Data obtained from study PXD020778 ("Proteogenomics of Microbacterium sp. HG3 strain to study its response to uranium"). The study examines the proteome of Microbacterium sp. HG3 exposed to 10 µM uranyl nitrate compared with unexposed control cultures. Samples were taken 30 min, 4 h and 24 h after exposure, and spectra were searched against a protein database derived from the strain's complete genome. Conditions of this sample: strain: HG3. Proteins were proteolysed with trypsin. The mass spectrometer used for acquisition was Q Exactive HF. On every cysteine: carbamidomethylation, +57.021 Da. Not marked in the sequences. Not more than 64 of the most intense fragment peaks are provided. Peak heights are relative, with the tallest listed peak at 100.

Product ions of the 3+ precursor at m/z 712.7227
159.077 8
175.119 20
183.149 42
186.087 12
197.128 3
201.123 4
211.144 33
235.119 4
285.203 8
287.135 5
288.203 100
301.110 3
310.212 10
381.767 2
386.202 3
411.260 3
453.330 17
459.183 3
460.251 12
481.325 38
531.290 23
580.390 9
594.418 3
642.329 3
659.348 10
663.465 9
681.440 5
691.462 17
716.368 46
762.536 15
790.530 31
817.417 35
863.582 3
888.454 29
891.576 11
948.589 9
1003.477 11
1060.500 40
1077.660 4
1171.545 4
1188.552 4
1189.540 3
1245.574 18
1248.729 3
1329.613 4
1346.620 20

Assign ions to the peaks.
y1 +R = 175.119, y2 +L = 288.203, y4 +GD = 460.251, y5 +A = 531.290, y6 +Q = 659.348, y7 +G = 716.368, y8 +T = 817.417, y9 +A = 888.454, y10 +D = 1003.477, y11 +G = 1060.500, y12 +Q = 1188.552, y13 +G = 1245.574, y14 +T = 1346.620, b2 +RK = 285.203, b4 +PV = 481.325, b6 +PI = 691.462, b7 +V = 790.530, b8 +T = 891.576, b9 +G = 948.589, y3-NH3 = 386.202, y12-NH3 = 1171.545, y14-NH3 = 1329.613, a4 = 453.330, a6 = 663.465, a7 = 762.536, a8 = 863.582, int TG = 159.077, int PI-CO = 183.149, int GQ = 186.087, int PV = 197.128, int VT = 201.123, int PI = 211.144, int TGQ = 287.135, int VPI = 310.212, int PIVT = 411.260

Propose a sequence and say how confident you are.
RKPVPIVTGQGDATGQAGDLR, 99%

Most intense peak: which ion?
m/z 288.203: y2, the last 2 residues (LR), charge 1+.